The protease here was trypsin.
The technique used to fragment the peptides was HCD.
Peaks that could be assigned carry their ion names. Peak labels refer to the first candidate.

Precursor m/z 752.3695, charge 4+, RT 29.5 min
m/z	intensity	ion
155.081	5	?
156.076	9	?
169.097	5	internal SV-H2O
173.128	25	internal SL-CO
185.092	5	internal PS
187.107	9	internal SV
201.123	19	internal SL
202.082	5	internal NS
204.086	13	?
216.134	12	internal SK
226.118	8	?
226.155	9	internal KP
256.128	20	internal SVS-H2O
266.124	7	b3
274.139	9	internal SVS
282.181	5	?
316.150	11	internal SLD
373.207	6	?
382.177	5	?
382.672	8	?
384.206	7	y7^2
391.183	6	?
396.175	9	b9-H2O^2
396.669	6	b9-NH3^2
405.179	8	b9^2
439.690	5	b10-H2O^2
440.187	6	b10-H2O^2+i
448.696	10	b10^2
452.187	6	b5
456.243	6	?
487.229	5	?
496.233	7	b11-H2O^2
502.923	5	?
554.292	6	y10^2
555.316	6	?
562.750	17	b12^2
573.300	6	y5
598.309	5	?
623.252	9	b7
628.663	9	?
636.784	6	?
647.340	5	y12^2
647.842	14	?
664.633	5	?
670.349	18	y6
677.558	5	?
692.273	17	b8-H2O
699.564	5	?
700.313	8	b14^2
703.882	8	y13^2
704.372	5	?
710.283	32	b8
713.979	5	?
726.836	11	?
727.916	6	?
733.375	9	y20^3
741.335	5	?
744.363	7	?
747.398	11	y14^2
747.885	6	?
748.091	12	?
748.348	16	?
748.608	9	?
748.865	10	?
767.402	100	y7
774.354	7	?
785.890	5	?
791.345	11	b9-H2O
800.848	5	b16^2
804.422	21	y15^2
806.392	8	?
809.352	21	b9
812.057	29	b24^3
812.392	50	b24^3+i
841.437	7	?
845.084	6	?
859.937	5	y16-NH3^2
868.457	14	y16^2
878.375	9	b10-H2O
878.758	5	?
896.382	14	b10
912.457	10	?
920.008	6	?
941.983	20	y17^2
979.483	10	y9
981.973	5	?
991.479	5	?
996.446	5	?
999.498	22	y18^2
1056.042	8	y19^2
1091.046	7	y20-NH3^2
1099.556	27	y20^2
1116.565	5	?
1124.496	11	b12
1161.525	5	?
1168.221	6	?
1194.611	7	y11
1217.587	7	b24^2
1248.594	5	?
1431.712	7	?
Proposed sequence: GAHGEGNSVSLDFQNSLVSKPDPPPSQNK (0.99)
Chemical formula: C128H200N38O46; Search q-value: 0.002; Order not fixed by the main ion series: G1-H3, G4-E5, G6-N7, P21-D22, P25-K29